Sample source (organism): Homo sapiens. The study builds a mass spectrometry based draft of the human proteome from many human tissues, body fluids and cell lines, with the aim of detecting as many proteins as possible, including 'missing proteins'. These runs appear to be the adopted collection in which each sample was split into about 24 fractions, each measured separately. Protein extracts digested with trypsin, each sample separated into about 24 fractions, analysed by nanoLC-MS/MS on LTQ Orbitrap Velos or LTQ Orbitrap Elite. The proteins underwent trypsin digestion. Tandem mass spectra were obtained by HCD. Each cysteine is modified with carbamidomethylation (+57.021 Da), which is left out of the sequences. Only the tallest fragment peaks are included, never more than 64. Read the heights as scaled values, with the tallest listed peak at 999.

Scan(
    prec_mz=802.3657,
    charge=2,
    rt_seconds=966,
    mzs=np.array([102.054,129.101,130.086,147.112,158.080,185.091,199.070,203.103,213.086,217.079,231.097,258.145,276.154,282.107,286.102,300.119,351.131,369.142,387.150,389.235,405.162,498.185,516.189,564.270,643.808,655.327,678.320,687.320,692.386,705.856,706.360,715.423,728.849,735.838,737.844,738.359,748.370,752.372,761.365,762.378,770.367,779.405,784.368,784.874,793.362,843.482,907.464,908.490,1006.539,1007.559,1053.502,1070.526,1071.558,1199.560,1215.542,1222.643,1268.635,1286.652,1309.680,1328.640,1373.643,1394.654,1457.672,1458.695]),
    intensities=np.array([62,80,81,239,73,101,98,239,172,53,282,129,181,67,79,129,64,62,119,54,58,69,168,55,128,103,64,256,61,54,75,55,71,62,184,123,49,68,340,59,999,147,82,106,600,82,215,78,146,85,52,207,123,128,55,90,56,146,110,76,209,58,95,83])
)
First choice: ETSSEYQSRM(+15.99)LEK
Assignment confidence: high, 99%
Modifications: oxidation on M10
Molecular formula: C65H106N18O27S
Calculated mass: 1602.7196 Da
Error: -1.7 ppm
Intensity explained: 62%
Protein's organism: Homo sapiens
Order taken from the database: S8-M10
Fragment assignments: {"102.054": "a1+", "129.101": "y1-H2O+", "130.086": "y1-NH3+", "147.112": "y1+", "203.103": "a2+", "213.086": "b2-H2O+", "231.097": "b2+", "258.145": "y2-H2O+", "276.154": "y2+", "300.119": "b3-H2O+", "387.150": "b4-H2O+", "389.235": "y3+", "405.162": "b4+", "516.189": "b5-H2O+", "643.808": "y10++", "678.320": "y11-H2O++", "687.320": "y11++", "737.844": "y12++", "762.378": "y6-NH3+", "770.367": "precursor-CH4SO++", "779.405": "y6+", "793.362": "precursor-H2O++", "907.464": "y7+", "1053.502": "y8-NH3+", "1070.526": "y8+", "1199.560": "y9+", "1373.643": "y11+"}